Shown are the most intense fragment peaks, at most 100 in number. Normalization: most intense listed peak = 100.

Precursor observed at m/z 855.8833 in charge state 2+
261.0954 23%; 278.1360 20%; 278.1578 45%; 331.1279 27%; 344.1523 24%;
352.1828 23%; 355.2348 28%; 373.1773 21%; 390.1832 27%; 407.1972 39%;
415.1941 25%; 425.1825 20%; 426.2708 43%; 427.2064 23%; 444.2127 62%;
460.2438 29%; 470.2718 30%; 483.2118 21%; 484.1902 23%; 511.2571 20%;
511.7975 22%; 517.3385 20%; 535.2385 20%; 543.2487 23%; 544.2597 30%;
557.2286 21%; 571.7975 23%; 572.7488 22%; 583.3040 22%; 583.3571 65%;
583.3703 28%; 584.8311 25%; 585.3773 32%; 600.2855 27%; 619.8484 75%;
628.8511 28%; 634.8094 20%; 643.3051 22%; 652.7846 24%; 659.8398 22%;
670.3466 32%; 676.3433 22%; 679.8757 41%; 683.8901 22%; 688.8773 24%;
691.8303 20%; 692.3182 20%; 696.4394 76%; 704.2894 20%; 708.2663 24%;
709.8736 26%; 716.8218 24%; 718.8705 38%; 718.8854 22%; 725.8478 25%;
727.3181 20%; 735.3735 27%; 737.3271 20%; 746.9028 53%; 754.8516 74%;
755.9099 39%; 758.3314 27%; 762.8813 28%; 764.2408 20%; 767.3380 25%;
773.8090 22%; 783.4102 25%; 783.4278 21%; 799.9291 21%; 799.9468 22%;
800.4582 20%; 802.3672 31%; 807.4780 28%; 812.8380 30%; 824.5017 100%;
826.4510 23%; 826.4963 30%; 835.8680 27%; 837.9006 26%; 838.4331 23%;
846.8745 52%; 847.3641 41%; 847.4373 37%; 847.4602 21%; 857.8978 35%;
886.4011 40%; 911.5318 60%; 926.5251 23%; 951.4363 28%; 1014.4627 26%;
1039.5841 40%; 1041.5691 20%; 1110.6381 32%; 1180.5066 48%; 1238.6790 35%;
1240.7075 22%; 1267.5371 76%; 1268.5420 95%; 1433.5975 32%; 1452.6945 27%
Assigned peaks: y2 +MK at 278.1578 | y3 +E at 407.1972 | y9 at 1180.5066 | y10 +S at 1267.5371 | y13^2+ +GAL at 754.8516 | b4 at 331.1279 | b5 +L at 444.2127 | b12^2+ at 652.7846 | b13 +E at 1433.5975 | b14-H2O^2+ at 773.8090 | precursor-H2O^2+ at 846.8745 | precursor-NH3^2+ at 847.3641 | y10 13C at 1268.5420
Best candidate: SN(deam)GALSTEEREEEMK
How sure: 30%
Neutral mass: 1709.752 Da

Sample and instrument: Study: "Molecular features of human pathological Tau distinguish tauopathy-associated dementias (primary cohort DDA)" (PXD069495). In terms of species, the sample is from Homo sapiens. The sample: material: cerebral cortex; clinical group: chronic traumatic encephalopathy; extract: sarkosyl-insoluble fraction. Proteins were proteolysed with trypsin. The measurements were made on timsTOF Pro.